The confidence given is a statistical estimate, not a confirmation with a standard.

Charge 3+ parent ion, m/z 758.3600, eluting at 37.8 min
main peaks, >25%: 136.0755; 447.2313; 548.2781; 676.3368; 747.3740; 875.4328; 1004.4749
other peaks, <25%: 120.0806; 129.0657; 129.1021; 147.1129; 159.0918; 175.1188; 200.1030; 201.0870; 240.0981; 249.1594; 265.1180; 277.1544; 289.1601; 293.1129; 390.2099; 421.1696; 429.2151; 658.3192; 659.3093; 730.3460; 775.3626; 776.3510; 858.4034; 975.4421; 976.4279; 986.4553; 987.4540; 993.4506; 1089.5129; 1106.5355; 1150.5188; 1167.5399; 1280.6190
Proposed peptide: IYDNTSVAELYEQAQTGTNR 99%
Modified residues: none; Formula: C96H149N27O37; Theoretical neutral mass: 2272.0608 Da; Error: -1.1 ppm; Share of listed intensity explained: 90%; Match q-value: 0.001; Precursor neutral mass: 2272.058 Da; Order not fixed by the main ion series: I1-Y2, D3-E9
Annotated peaks: 136.0755 = imm. Y | 747.3740 = y7 | 676.3368 = y6 | 548.2781 = y5 | 875.4328 = y8 | 1004.4749 = y9 | 447.2313 = y4 | 1167.5399 = y10 | 249.1594 = a2 | 993.4506 = b9 | 976.4279 = b9-NH3 | 175.1188 = y1 | 858.4034 = y8-NH3 | 293.1129 = int YE | 659.3093 = y6-NH3 | 277.1544 = b2 | 201.0870 = int AE | 987.4540 = y9-NH3 | 975.4421 = b9-H2O | 775.3626 = b7-H2O | 986.4553 = y9-H2O | 1106.5355 = b10 | 1089.5129 = b10-NH3 | 390.2099 = y3 | 776.3510 = b7-NH3 | 289.1601 = y2 | 1280.6190 = y11 | 730.3460 = y7-NH3 | 1150.5188 = y10-NH3 | 265.1180 = int YE-CO | 421.1696 = int YEQ | 200.1030 = int QA

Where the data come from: Proteolytic enzyme: trypsin. Instrument used: Q Exactive HF. Fragmentation used: HCD.